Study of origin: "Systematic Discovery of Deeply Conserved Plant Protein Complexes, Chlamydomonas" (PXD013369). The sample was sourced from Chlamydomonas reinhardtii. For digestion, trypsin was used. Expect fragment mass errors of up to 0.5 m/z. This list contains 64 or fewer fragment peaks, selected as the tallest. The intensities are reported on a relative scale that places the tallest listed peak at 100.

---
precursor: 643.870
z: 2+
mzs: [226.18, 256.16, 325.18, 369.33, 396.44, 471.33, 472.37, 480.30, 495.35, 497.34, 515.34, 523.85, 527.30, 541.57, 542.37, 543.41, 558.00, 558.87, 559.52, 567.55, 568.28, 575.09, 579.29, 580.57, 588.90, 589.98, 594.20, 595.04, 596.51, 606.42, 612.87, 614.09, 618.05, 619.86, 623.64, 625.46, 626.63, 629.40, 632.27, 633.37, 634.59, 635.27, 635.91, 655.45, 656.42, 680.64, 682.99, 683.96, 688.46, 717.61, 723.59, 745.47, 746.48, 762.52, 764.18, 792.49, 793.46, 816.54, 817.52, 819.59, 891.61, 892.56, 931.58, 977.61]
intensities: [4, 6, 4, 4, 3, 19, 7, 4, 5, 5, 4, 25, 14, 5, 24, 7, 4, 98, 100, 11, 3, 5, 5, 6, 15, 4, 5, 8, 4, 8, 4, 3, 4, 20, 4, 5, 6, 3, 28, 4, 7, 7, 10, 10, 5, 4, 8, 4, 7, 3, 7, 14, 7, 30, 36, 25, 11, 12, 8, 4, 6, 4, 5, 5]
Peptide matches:
1) VAPQVHIAPAQR	90%
Monoisotopic mass: 1285.7255 Da
Explained intensity: 40%
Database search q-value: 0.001
Source protein: DFDF domain-containing protein (CHLRE_08g378000v5, A0A2K3DHU8)
Order not fixed by the main ion series: V1-A2, P3-Q4, P9-R12
Marked peaks:
| m/z | ion |
|---|---|
| 558.87 | y10^2 |
| 632.27 | b6 |
| 792.49 | y7 |
| 542.37 | y5 |
| 471.33 | y4 |
| 745.47 | b7 |
| 816.54 | b8 |
| 793.46 | y7 13C |
| 655.45 | y6 |
| 817.52 | b8 13C |
| 543.41 | y5 13C |
| 746.48 | b7 13C |
| 472.37 | y4 13C |
| 891.61 | y8 |
| 495.35 | b5 |
| 656.42 | y6 13C |
| 892.56 | y8 13C |
| 633.37 | b6 13C |